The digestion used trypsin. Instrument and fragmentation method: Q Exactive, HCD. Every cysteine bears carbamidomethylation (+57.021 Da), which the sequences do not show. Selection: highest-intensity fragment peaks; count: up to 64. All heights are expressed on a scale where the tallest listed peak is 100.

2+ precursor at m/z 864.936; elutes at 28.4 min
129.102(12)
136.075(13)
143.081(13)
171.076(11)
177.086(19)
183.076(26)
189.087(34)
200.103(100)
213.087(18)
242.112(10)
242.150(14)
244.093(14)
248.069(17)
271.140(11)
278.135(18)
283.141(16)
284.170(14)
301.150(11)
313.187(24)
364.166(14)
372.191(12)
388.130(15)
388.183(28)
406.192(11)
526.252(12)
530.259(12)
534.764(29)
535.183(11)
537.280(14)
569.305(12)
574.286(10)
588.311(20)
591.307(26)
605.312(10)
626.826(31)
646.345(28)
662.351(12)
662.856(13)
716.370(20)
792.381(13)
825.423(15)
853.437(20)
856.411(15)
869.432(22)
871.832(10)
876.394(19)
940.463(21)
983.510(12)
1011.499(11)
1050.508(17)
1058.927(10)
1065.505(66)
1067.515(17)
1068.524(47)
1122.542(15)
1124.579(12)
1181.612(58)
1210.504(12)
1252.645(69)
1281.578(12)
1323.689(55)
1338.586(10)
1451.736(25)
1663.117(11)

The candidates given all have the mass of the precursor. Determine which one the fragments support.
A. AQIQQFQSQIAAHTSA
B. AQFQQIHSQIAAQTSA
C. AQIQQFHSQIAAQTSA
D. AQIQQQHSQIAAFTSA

C, that is, AQIQQFHSQIAAQTSA.

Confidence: 0.99
Assigned peaks: y2 177.086 | y3 278.135 | y4 406.192 | b2 200.103 | b3 313.187 | b5 569.305 | b6 716.370 | b7 853.437 | b8 940.463 | b9 1068.524 | b9^2 534.764 | b10 1181.612 | b10^2 591.307 | b11 1252.645 | b11^2 626.826 | b12 1323.689 | b12^2 662.351 | b13 1451.736 | y4-H2O 388.183 | y6-H2O 530.259 | b2-NH3 183.076 | b9-H2O 1050.508 | b9-NH3^2 526.252 | int(AA) 143.081 | int(TS-H2O) 171.076 | int(TS) 189.087 | int(QI) 242.150 | int(AAQ) 271.140 | int(AQT-H2O) 283.141 | int(AQT) 301.150 | b12^2 isotope 662.856